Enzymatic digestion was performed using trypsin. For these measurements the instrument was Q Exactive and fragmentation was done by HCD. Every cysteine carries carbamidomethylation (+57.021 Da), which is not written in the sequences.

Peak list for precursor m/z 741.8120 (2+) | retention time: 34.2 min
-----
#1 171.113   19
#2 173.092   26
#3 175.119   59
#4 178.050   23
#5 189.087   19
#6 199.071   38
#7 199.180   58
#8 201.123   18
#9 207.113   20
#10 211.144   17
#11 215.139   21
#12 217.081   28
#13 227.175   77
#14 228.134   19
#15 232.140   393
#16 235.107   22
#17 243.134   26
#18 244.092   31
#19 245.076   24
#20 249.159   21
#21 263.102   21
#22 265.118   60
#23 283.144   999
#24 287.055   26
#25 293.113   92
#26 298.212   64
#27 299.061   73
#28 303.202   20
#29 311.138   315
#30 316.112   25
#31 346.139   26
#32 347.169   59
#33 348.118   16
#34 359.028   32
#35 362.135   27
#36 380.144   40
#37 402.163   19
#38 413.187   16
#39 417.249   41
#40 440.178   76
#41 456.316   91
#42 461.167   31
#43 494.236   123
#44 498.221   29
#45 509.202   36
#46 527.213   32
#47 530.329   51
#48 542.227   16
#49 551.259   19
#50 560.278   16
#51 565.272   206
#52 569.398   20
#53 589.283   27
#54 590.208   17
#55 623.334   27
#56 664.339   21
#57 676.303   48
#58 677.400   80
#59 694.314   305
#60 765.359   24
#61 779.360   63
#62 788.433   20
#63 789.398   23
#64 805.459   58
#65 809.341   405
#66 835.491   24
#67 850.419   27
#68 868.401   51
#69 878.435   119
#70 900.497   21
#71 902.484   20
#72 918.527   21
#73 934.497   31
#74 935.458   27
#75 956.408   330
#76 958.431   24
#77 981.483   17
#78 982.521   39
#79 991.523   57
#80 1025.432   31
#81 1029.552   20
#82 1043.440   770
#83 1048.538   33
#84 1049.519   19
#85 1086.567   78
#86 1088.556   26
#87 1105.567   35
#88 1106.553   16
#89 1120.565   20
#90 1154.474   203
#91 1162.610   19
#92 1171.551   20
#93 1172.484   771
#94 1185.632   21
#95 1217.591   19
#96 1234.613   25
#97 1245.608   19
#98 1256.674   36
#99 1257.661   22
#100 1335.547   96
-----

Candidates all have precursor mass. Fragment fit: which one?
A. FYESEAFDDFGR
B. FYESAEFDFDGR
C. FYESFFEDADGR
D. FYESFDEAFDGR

Option D. Matched b and y fragment ions: 10 for A, 11 for B, 11 for C and 14 for D.

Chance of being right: 99%
Ion assignments: {"a2": 283.144, "y10": 1172.484, "y9": 1043.440, "y7": 809.341, "y2": 232.140, "y8": 956.408, "b2": 311.138, "y6": 694.314, "y5": 565.272, "y10-H2O": 1154.474, "y4": 494.236, "y11": 1335.547, "internal YE": 293.113, "b3": 440.178, "internal YE-CO": 265.118, "y3": 347.169, "y1": 175.119, "y6-H2O": 676.303, "internal YES": 380.144, "internal ES-H2O": 199.071, "b4-H2O": 509.202, "b4": 527.213, "y9-H2O": 1025.432, "internal ES": 217.081, "internal YES-H2O": 362.135, "internal DEA": 316.112, "internal DE": 245.076, "internal SF": 235.107, "internal FD": 263.102, "internal SF-CO": 207.113, "internal ES-CO": 189.087}
Probably co-isolated: SANEVM(ox)LVIEAYK (2+), giving b4 402.163, y5 623.334, y7 835.491, y8 982.521